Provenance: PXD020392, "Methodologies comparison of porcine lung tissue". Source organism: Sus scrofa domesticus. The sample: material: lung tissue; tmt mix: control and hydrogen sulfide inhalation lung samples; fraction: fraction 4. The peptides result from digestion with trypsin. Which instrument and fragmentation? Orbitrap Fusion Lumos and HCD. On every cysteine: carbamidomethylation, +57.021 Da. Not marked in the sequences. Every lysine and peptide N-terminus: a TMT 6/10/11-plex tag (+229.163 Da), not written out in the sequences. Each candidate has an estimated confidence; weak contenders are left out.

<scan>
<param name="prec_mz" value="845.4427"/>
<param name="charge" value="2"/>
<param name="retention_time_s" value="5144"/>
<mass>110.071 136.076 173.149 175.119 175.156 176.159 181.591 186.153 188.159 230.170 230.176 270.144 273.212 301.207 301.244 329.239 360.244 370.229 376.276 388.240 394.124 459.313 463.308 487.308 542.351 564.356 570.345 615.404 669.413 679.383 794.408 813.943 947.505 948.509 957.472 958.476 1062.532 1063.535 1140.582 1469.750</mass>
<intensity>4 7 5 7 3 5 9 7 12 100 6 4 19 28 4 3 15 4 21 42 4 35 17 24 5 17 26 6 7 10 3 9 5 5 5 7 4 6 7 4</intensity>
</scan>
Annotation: 376.276 (y1), 463.308 (y2), 564.356 (y3), 679.383 (y4), 794.408 (y5), 957.472 (y6), 301.207 (b1), 388.240 (b2), 487.308 (b3), 370.229 (b2-H2O), 570.345 (b4-CH4SO), 669.413 (b5-CH4SO), 947.505 (b7-CH4SO), 1062.532 (b8-CH4SO), 273.212 (a1), 360.244 (a2), 459.313 (a3), 394.124 (internal YDD), 136.076 (imm(Y)), 230.170 (tag ion), 948.509 (b7-CH4SO M+1)
Plausible peptides:
1. ASVM[+15.9949]VYDDTSK, 0.99
Matched intensity: 78% | Bonds covered: 9 of 10 | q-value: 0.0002 | Measured neutral mass: 1688.871 Da